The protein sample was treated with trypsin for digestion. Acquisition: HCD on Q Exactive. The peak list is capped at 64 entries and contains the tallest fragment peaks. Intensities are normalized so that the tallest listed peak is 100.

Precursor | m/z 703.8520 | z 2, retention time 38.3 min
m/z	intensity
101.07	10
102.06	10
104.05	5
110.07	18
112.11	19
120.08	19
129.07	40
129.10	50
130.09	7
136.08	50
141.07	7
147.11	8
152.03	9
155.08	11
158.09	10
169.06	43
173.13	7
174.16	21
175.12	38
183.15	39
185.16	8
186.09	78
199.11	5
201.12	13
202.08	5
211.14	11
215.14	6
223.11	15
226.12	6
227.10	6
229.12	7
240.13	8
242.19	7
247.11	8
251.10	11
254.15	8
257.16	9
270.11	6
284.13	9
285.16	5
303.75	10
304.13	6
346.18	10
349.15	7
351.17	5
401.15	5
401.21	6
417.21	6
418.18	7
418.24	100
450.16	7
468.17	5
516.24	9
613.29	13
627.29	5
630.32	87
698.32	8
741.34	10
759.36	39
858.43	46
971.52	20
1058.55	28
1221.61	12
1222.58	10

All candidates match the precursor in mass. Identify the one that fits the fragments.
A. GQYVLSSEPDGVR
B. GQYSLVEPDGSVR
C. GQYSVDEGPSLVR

Answer B: GQYSLVEPDGSVR. A count of matched b and y ions gives 6 for A, 10 for B and 6 for C.

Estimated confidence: 0.99
Peak annotations: 175.12 is y1 +R | 418.24 is y4 +GSV | 630.32 is y6 +PD | 759.36 is y7 +E | 858.43 is y8 +V | 971.52 is y9 +L | 1058.55 is y10 +S | 1221.61 is y11 +Y | 186.09 is b2 +GQ | 349.15 is b3 +Y | 257.16 is y2-NH3 | 401.21 is y4-NH3 | 516.24 is y5-NH3 | 613.29 is y6-NH3 | 741.34 is y7-H2O | 169.06 is b2-NH3 | 418.18 is b4-H2O | 158.09 is a2 | 173.13 is int(SL-CO) | 199.11 is int(EP-CO) | 201.12 is int(SL) | 223.11 is int(YS-CO) | 227.10 is int(EP) | 229.12 is int(VE) | 251.10 is int(YS) | 270.11 is int(PDG) | 101.07 is immonium Q | 102.06 is immonium E | 136.08 is immonium Y